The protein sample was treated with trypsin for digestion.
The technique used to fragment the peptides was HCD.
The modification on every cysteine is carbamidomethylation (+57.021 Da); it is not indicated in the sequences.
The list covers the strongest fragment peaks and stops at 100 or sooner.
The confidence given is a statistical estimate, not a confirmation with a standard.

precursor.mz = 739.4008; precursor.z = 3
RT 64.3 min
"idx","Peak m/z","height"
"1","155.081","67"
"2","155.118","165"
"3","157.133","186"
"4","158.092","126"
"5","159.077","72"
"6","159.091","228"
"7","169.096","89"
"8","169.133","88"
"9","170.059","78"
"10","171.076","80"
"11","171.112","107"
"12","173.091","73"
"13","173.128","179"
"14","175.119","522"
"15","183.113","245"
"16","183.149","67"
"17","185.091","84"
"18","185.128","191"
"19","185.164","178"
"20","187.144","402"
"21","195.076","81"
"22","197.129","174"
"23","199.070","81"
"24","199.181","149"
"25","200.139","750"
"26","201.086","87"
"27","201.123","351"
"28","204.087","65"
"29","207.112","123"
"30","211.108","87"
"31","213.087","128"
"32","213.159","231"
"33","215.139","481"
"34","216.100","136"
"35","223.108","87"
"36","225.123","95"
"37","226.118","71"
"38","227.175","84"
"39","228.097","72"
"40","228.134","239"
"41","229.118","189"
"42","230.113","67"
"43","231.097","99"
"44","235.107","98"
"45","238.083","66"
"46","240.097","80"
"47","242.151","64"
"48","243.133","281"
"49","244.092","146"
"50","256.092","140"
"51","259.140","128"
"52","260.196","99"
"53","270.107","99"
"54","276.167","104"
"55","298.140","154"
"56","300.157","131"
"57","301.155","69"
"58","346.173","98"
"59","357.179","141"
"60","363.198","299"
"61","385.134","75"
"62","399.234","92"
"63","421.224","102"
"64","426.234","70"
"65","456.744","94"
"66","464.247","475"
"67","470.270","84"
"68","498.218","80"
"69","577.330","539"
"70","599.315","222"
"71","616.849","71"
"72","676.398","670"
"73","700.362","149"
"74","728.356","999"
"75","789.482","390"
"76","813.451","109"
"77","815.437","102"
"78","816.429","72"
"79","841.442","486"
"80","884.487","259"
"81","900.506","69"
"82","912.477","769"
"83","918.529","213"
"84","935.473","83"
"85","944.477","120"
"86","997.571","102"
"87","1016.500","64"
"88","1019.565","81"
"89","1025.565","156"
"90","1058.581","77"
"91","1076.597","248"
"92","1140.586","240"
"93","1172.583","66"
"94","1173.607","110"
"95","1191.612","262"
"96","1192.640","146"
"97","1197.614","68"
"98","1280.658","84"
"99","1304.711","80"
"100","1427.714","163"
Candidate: RIEAEELALDGTEIVITSTR
ID confidence: confident, 99%
Other candidates: none found
Mods: none; Theoretical neutral mass: 2215.1696 Da; Measured neutral mass: 2215.181 Da; Order not shown by the fragments: R1-E3
What each peak is: 728.356 b6, 912.477 b8, 676.398 y6, 577.330 y5, 175.119 y1, 841.442 b7, 215.139 int(IT), 464.247 y4, 187.144 int(IT-CO), 789.482 y7, 201.123 int(LD-CO), 363.198 y3, 243.133 int(IE), 1191.612 y11, 884.487 a8, 1076.597 y10, 1140.586 b10, 213.159 int(IV), 599.315 b5, 918.529 y8, 185.128 int(LA), 229.118 int(LD), 157.133 int(LA-CO), 185.164 int(IV-CO), 197.129 int(IT-H2O), 1427.714 b13, 1025.565 b9, 700.362 a6, 357.179 int(ALDG), 300.157 b5++, 259.140 y2-NH3, 213.087 int(TE-H2O), 158.092 y1-NH3, 1173.607 y11-H2O, 813.451 a7, 276.167 y2, 421.224 b7++, 997.571 a9, 231.097 int(TE), 346.173 y3-NH3, 225.123 int(IE-H2O), 456.744 b8++, 399.234 b3, 201.086 int(EA), 1280.658 b12-H2O, 470.270 b4, 1019.565 y9, 1304.711 y12, 1058.581 y10-H2O, 173.091 int(EA-CO), 159.077 int(GT), 900.506 y8-H2O, 1197.614 b11